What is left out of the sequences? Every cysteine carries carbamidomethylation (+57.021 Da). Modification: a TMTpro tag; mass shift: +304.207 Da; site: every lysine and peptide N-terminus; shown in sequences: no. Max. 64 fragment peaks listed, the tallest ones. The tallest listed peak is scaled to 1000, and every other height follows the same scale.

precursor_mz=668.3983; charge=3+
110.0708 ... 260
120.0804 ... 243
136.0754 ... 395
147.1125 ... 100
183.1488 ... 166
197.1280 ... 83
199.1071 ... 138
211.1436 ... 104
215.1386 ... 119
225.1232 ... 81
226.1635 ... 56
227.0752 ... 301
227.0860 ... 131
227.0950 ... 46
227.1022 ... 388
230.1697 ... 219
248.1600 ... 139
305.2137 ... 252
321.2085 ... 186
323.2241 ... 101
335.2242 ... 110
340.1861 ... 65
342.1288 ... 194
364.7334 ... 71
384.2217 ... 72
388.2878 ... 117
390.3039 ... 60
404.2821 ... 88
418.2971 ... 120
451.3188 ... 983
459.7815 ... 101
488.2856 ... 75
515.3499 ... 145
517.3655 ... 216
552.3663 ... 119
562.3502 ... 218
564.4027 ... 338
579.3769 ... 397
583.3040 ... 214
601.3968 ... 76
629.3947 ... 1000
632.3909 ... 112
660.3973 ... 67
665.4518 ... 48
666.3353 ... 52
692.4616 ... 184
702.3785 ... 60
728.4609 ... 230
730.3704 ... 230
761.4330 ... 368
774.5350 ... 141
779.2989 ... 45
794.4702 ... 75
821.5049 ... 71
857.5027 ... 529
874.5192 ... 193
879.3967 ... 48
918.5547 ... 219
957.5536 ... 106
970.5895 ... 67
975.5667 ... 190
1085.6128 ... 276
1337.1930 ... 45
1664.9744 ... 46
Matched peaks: b3 = 629.3947, y1 = 451.3188, b5 = 857.5027, y2 = 579.3769, b7 = 1085.6128, tag ion = 305.2137, b4 = 728.4609, y5 = 918.5547, y2-NH3 = 562.3502, int. DPE = 342.1288, y3 = 692.4616, b2 = 515.3499, y5++ = 459.7815, a3 = 601.3968, y4 = 821.5049, b6 = 970.5895, int. PEI = 340.1861, y1++ = 226.1635
Peptide candidates:
1. PLNVELDPEIQK: tentative, 45%
2. PLNVEIDPEIQK: tentative, 45%
Measured neutral mass: 2002.173 Da

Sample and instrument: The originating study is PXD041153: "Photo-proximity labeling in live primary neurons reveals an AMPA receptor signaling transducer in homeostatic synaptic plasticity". The analysed material came from Rattus norvegicus. Recorded for this sample: material: primary neurons. Digestion was done with trypsin. MS used: Orbitrap Exploris 480. Fragment peaks have been charge-reduced to 1+ wherever their charge could be determined.